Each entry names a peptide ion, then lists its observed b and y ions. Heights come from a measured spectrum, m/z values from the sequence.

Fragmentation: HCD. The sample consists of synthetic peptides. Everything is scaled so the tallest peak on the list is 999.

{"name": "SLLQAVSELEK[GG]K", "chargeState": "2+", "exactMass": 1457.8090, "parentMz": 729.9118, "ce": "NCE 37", "x": [847.452,201.123,389.251,1017.557,946.520,631.377,518.293,314.207,760.420,1145.616,513.303,1258.700,147.113,442.266], "relInt": [999,949,919,789,579,400,330,260,210,190,150,90,70,70], "label": ["y6","b2","y2","y8","y7","y4","y3","b3","y5","y9","b5","y10","y1","b4"]}

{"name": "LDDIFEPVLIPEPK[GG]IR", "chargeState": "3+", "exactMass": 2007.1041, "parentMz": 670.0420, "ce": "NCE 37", "x": [853.489,627.394,344.145,229.118,314.200,427.248,966.573,733.340,1079.657,756.436,929.461,1275.778,175.119,457.229,604.298,830.393,288.203,530.341,1042.546], "relInt": [999,509,240,90,90,90,90,80,80,60,60,60,50,30,30,20,10,10,10], "label": ["y6","y4","b3","b2","y4^2+","y6^2+","y7","b6","y8","y5","b8","y10","y1","b4","b5","b7","y2","y3","b9"]}

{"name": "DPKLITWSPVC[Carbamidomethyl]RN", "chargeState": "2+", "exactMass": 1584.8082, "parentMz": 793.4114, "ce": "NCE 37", "x": [1019.473,1132.557,454.266,732.346,918.425,341.182,645.314,1245.641,213.087,567.350,449.193,133.061,289.162,687.372,668.398,1373.736,735.898,548.261], "relInt": [999,699,619,490,450,440,400,350,300,100,80,60,50,40,30,30,20,10], "label": ["y8","y9","b4","y6","y7","b3","y5","y10","b2","b5","y3","y1","y2","y11^2+","b6","y11","y12^2+","y4"]}

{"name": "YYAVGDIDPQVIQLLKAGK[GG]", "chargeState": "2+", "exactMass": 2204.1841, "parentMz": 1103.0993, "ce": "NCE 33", "x": [398.171,1308.800,327.134,517.309,984.620,630.393,1423.827,743.477,389.214,1708.959,318.177,871.536,261.156,669.288,1083.688,497.239,897.399,654.904,1536.911,1651.938,1122.510,712.417,1221.579,782.372,1211.747,1334.663], "relInt": [999,969,919,529,340,320,290,250,230,200,190,190,140,130,120,100,100,90,70,70,50,40,40,30,30,30], "label": ["b3","y11","b2","y4","y8","y5","y12","y6","y3","y15","y2","y7","y1","b6","y9","b4","b8","y11^2+","y13","y14","b10","y12^2+","b11","b7","y10","b12"]}

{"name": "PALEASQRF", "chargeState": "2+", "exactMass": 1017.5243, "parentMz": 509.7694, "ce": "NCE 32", "x": [850.442,169.097,921.479,737.358,608.315,537.278,282.181,411.224,166.086,450.246,461.243,322.187,427.230,482.261], "relInt": [999,839,809,789,599,220,200,90,70,50,40,30,30,30], "label": ["y7","b2","y8","y6","y5","y4","b3","b4","y1","y3","y8^2+","y2","b8^2+","b5"]}

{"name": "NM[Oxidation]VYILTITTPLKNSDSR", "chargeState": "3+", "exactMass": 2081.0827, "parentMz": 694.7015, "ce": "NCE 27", "x": [861.475,911.009,262.086,723.402,779.944,262.151,361.154,666.859,916.485,1118.580,524.217,458.746,616.336,559.794,1017.532,509.270,1231.664,1332.712,578.253,637.301,706.348,1445.796,175.119,750.385], "relInt": [999,689,539,450,370,250,210,210,180,100,70,60,60,50,50,40,40,40,30,30,20,20,10,10], "label": ["y15^2+","y16^2+","b2","y13^2+","y14^2+","y2","b3","y12^2+","y8","y10","b4","y8^2+","y11^2+","y10^2+","y9","y9^2+","y11","y12","y5","b5","y6","y13","y1","b6"]}

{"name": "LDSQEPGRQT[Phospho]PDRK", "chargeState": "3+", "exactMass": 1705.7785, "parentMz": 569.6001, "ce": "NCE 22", "x": [739.841,567.774,797.354,229.118,632.296,573.251,696.325,515.294,316.150,303.214,444.209,596.753,702.793,258.150,506.246], "relInt": [999,809,450,370,270,190,120,100,70,50,50,40,30,20,20], "label": ["y12^2+","y9^2+","y13^2+","b2","y10^2+","b5","y11^2+","y4","b3","y2","b4","b10^2+","b12^2+","y4^2+","b9^2+"]}

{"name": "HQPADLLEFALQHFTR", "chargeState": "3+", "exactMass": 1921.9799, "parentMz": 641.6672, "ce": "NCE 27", "x": [829.438,266.125,904.452,688.353,560.294,872.474,1019.542,801.437,510.275,1148.585,662.326,452.730,423.235,775.410,526.264,574.796,893.468,1122.558,280.651,388.208,401.222,549.242,561.783,631.338,175.119,276.167,436.741,687.880,745.394,1051.521,1261.669,331.666,750.883,780.912,824.418,1235.642,344.680,618.325], "relInt": [999,470,160,150,140,140,130,120,100,100,90,70,60,60,50,50,50,50,40,40,40,40,40,40,30,30,30,30,30,30,30,20,20,20,20,20,10,10], "label": ["y14^2+","b2","b8","y5","y4","y7","y8","y6","y8^2+","y9","b6","b8^2+","y3","b7","b9^2+","y9^2+","y15^2+","b10","y4^2+","b7^2+","y6^2+","b5","b10^2+","y10^2+","y1","y2","y7^2+","y11^2+","y12^2+","b9","y10","b6^2+","b13^2+","y13^2+","b14^2+","b11","y5^2+","b11^2+"]}

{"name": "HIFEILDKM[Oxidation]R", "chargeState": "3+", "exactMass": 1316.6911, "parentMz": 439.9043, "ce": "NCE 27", "x": [527.261,251.150,565.276,534.281,640.345,396.226,450.249,590.823,339.684,678.360,225.628,283.142,398.219,175.119,322.154,460.747,791.444,264.134,753.429,868.456,920.487], "relInt": [999,666,666,633,599,400,300,300,266,266,200,166,166,100,100,67,67,33,33,33,33], "label": ["b4","b2","y4","y8^2+","b5","y6^2+","y3","y9^2+","y5^2+","y5","y3^2+","y4^2+","b3","y1","y2","y7^2+","y6","b4^2+","b6","b7","y7"]}